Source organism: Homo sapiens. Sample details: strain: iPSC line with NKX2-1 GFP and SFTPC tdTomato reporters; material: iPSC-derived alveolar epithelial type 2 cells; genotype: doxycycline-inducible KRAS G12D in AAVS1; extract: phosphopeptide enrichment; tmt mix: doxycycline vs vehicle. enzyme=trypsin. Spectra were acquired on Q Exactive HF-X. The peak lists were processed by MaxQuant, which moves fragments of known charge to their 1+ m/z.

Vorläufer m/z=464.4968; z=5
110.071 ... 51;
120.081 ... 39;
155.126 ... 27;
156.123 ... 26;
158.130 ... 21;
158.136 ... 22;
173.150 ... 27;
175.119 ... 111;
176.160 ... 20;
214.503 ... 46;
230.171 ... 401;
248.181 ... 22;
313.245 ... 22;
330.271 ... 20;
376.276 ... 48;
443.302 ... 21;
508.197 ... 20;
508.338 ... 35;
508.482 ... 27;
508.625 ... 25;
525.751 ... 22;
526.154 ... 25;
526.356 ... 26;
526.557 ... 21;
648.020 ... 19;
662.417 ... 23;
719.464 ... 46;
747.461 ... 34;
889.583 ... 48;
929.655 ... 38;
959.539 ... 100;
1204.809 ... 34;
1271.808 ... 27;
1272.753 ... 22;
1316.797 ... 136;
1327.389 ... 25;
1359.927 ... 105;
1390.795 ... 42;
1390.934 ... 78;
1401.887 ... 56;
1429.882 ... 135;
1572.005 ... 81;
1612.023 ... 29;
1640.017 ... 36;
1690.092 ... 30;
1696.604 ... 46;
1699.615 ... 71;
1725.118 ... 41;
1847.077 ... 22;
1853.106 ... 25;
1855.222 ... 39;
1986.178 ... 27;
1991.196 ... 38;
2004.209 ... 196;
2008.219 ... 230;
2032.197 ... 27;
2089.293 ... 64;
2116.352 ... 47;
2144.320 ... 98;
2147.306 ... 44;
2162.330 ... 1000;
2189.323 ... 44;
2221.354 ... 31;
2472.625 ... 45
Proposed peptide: (+229.16)-C(+57.02)K(+229.16)PDK(+229.16)LPLFK(+229.16)R - secure, 99%
PTMs: a TMT 6/10/11-plex tag on the N-terminus, carbamidomethylation on C1, a TMT 6/10/11-plex tag on K2, a TMT 6/10/11-plex tag on K5 and a TMT 6/10/11-plex tag on K10
Theoretical neutral mass: 2317.4480 Da
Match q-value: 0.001
Protein match: Large ribosomal subunit protein mL65 (MRPS30, Q9NP92)
Position in protein: 266-276
Residues whose order the peaks leave open: C1-K2, P3-D4, P7-L8, F9-K10
Peak labels:
110.071 ... 51 (?);
120.081 ... 39 (immonium F);
155.126 ... 27 (?);
156.123 ... 26 (?);
158.130 ... 21 (?);
158.136 ... 22 (?);
173.150 ... 27 (?);
175.119 ... 111 (y1);
176.160 ... 20 (?);
214.503 ... 46 (?);
230.171 ... 401 (cleaved tag);
248.181 ... 22 (?);
313.245 ... 22 (?);
330.271 ... 20 (?);
376.276 ... 48 (?);
443.302 ... 21 (?);
508.197 ... 20 (?);
508.338 ... 35 (?);
508.482 ... 27 (?);
508.625 ... 25 (?);
525.751 ... 22 (?);
526.154 ... 25 (?);
526.356 ... 26 (?);
526.557 ... 21 (?);
648.020 ... 19 (?);
662.417 ... 23 (y3-NH3);
719.464 ... 46 (a2);
747.461 ... 34 (b2);
889.583 ... 48 (y5);
929.655 ... 38 (?);
959.539 ... 100 (b4);
1204.809 ... 34 (?);
1271.808 ... 27 (?);
1272.753 ... 22 (?);
1316.797 ... 136 (b5);
1327.389 ... 25 (?);
1359.927 ... 105 (y7);
1390.795 ... 42 (?);
1390.934 ... 78 (?);
1401.887 ... 56 (a6);
1429.882 ... 135 (b6);
1572.005 ... 81 (y9);
1612.023 ... 29 (a8);
1640.017 ... 36 (b8);
1690.092 ... 30 (?);
1696.604 ... 46 (?);
1699.615 ... 71 (?);
1725.118 ... 41 (?);
1847.077 ... 22 (?);
1853.106 ... 25 (?);
1855.222 ... 39 (?);
1986.178 ... 27 (?);
1991.196 ... 38 (?);
2004.209 ... 196 (?);
2008.219 ... 230 (?);
2032.197 ... 27 (?);
2089.293 ... 64 (?);
2116.352 ... 47 (?);
2144.320 ... 98 (?);
2147.306 ... 44 (?);
2162.330 ... 1000 (?);
2189.323 ... 44 (?);
2221.354 ... 31 (?);
2472.625 ... 45 (?)